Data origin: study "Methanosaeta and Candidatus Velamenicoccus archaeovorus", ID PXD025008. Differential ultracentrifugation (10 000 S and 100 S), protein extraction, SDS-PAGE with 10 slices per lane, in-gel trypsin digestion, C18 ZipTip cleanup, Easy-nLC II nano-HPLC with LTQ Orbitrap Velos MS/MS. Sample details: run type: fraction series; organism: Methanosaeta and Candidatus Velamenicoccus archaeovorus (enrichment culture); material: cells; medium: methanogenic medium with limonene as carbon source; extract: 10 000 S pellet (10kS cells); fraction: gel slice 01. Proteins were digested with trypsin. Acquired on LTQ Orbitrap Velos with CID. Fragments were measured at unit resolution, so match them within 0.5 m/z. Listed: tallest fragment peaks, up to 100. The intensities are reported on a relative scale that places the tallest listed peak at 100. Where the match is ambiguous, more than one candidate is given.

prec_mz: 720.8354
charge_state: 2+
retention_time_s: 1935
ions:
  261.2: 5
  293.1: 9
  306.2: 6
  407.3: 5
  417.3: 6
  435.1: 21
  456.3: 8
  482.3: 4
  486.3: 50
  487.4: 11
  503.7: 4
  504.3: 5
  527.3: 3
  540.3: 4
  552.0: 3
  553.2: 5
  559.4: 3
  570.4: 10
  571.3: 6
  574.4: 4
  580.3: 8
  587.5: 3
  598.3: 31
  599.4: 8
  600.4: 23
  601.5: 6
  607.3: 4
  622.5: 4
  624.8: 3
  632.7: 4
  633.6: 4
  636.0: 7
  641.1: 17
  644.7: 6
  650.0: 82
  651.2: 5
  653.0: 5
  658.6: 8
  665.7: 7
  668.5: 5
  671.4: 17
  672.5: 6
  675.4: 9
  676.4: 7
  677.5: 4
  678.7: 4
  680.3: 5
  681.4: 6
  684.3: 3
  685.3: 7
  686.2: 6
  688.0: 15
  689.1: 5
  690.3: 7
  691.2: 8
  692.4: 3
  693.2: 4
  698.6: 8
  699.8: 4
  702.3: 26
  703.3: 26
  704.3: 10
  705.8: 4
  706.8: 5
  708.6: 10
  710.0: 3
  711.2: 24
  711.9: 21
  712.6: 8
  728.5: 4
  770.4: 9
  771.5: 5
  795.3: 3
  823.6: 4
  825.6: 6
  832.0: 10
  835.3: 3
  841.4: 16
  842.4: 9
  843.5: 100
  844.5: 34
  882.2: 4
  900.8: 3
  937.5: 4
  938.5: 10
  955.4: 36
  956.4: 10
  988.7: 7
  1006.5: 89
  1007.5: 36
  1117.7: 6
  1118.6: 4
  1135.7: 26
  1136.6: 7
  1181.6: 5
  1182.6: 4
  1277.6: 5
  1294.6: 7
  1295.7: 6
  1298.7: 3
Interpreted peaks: y4 at 486.3 | y5 +N at 600.4 | y6 +A at 671.4 | y7 +G at 728.5 | y8 +D at 843.5 | y9 +Y at 1006.5 | y10 +E at 1135.7 | y11++ +Y at 650.0 | b3 +AAY at 306.2 | b4 +E at 435.1 | b5 +Y at 598.3 | b7 +DG at 770.4 | b8 +A at 841.4 | b9 +N at 955.4 | b11 +PE at 1181.6 | b12 +L at 1294.6 | b4-H2O at 417.3 | b5-H2O at 580.3 | b9-H2O at 937.5 | b9-NH3 at 938.5 | b12-NH3 at 1277.6 | a4 at 407.3 | a5 at 570.4 | prec-H2O++ at 711.9 | y4 isotope at 487.4 | b5 isotope at 599.4 | y5 isotope at 601.5 | y6 isotope at 672.5 | b7 isotope at 771.5 | b8 isotope at 842.4 | y8 isotope at 844.5 | b9 isotope at 956.4 | y9 isotope at 1007.5 | y10 isotope at 1136.6 | b11 isotope at 1182.6 | b12 isotope at 1295.7
Matches: {"AAYEYDGANPELK": 0.99}
Modifications: none | Bond coverage: 10 of 12 | Residues whose order the peaks leave open: P10-E11